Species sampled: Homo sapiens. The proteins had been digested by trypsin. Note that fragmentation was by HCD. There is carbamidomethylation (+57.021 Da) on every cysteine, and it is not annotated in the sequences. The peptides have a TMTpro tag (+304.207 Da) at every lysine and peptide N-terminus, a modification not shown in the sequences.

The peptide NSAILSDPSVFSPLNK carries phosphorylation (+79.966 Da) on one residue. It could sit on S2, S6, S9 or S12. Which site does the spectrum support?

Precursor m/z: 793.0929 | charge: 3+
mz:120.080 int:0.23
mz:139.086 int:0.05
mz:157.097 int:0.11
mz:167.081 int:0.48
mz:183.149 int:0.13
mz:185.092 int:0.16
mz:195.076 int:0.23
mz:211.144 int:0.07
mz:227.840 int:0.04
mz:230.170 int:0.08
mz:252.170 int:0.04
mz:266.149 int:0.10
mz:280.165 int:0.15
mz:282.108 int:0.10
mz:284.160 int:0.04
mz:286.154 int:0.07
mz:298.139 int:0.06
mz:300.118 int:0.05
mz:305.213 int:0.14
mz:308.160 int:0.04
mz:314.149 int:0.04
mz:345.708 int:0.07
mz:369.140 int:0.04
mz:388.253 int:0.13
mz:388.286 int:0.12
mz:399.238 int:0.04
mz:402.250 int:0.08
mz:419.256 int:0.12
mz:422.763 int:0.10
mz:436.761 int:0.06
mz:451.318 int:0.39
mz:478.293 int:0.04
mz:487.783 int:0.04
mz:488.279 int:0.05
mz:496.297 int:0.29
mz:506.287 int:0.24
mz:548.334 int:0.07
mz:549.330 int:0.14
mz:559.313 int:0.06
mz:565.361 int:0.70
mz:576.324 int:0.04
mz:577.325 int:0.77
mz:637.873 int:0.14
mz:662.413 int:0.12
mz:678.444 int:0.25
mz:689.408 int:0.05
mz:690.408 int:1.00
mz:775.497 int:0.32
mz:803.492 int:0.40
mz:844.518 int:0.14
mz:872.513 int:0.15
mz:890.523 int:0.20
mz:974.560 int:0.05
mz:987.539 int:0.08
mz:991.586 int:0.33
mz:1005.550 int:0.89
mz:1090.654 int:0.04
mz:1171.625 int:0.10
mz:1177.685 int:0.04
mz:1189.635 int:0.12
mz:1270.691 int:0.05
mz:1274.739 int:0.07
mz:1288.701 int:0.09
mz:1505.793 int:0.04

Putting the modification on S12 matches b9 at 1189.635 and b10 at 1288.701; putting it on S9 does not. ion(s): b6 at 890.523, b7 at 1005.550 and b9 at 1189.635 | fits: S12 | does not fit: S6. Placement on S12 fits b3 at 577.325, b4 at 690.408 and b7 at 1005.550; placement on S2 does not. Site assignment: S12 (NSAILSDPSVFS(ph)PLNK).

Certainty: firm
Peak annotations:
ion	m/z
immonium F	120.08
internal PS-CO	157.10
internal PS-H2O	167.08
internal PL-CO	183.15
internal PS	185.09
internal PL	211.14
internal PSV-H2O	266.15
internal SDP-H2O	282.11
internal PSV	284.16
internal SDP	300.12
cleaved tag	305.21
y4++	388.25
b1	419.26
y5-H3PO4++	422.76
y1	451.32
a2	478.29
b2-H2O	488.28
y6-H3PO4++	496.30
b2	506.29
y2-NH3	548.33
a3	549.33
b3-H2O	559.31
y2	565.36
b3	577.33
y9-H3PO4++	637.87
a4	662.41
y3	678.44
b4	690.41
y4	775.50
b5	803.49
y5-H3PO4	844.52
b6-H2O	872.51
b6	890.52
b7-H2O	987.54
y6-H3PO4	991.59
b7	1005.55
y7-H3PO4	1090.65
b9-H2O	1171.63
y8-H3PO4	1177.69
b9	1189.64
b10-H2O	1270.69
y9-H3PO4	1274.74
b10	1288.70